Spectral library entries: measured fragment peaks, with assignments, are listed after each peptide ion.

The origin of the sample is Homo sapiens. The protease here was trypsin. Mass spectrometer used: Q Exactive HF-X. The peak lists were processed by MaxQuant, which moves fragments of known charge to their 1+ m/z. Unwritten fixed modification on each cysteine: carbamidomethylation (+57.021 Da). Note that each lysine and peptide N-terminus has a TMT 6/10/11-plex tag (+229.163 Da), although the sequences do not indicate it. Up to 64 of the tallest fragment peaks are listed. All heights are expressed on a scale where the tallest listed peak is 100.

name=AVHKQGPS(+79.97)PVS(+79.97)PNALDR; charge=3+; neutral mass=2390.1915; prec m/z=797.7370
m/z intensidad asignación
101.071 5 imm(Q)
102.055 8
110.071 19 imm(H)
112.087 8 imm(R-NH3)
115.087 4
116.071 4
136.076 5
155.126 11
156.123 13
158.093 6 y(1)-NH3+
158.130 8
158.136 9
167.082 6
173.150 13
175.119 53 y(1)+
175.157 6
176.160 8
186.153 5
188.160 5
212.103 4
214.219 8
230.171 100 whole tag
248.181 8
273.120 4 y(2)-NH3+
273.213 11 a(1)+
301.208 19 b(1)+
372.281 6 a(2)+
376.276 10
400.276 17 b(2)+
474.267 4 y(4)+
537.336 9 b(3)+
685.364 40 y(6)+
746.380 5
754.385 6 y(7)-H3PO4+
866.599 5 a(4)+
884.439 5
894.594 18 b(4)+
950.507 27 y(9)-H3PO4+
968.517 6
994.657 10 a(5)+
1022.653 27 b(5)+
1079.674 34 b(6)+
1176.726 4 b(7)+
1226.751 16
1245.749 68 b(8)-H3PO4+
1263.762 10
1342.804 4 b(9)-H3PO4+
1413.875 4
1441.872 4 b(10)-H3PO4+
1510.895 19
1528.905 9
1721.990 9
1795.981 5
2021.131 8
2039.131 39
2056.136 15
2059.147 8
2177.232 16
2195.248 95
2213.260 88
2231.268 15
2275.213 4
2293.227 13
2311.242 8
$$$$
Probability correct: 99%